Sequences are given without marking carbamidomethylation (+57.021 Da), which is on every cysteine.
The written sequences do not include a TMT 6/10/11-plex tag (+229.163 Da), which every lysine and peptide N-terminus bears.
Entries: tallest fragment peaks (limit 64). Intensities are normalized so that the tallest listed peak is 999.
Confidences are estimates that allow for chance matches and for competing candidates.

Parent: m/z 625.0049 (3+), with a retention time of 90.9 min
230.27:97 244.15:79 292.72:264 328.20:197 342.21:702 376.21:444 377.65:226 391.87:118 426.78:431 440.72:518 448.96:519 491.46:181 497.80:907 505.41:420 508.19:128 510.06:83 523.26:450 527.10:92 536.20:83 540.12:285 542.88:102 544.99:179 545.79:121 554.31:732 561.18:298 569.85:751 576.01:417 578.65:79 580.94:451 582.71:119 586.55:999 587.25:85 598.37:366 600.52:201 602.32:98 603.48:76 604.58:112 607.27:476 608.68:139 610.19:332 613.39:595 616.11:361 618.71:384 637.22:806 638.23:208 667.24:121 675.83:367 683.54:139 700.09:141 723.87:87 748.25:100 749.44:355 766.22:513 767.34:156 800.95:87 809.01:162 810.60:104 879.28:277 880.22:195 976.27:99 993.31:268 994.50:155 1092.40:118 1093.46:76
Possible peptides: {"RES[Phospho]VVNLENFK": "99%"}
PTMs: phosphorylation on S3
Theoretical neutral mass: 1871.9912 Da
Protein's organism: Mus musculus
Observed mass: 1871.993 Da
Residues whose order the peaks leave open: R1-V4
Ion assignments: 292.72 -> b3-H3PO4^2, 376.21 -> y1, 391.87 -> b5-H3PO4^2, 440.72 -> b5^2 or y5^2, 448.96 -> b6-H3PO4^2, 505.41 -> b7-H3PO4^2, 523.26 -> y2, 554.31 -> b7^2, 569.85 -> b8-H3PO4^2, 618.71 -> b8^2, 637.22 -> y3, 638.23 -> y3 iso1, 675.83 -> b9^2, 748.25 -> y4-H2O, 749.44 -> b10^2, 766.22 -> y4, 767.34 -> y4 iso1, 879.28 -> y5, 993.31 -> y6, 1092.40 -> y7, 1093.46 -> y7 iso1

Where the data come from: Biological source: Mus musculus. Recorded for this sample: strain: Collaborative Cross strains (mixed in multiplex); material: liver; treatment: fasted 6 hours; extract: Fe-NTA phosphopeptide enrichment; multiplexed samples: male and female mice of 58 Collaborative Cross strains plus pooled reference. Digestion was done with trypsin. The peptide ions were fragmented by CID. MS2 resolution: low (0.5 m/z tolerance).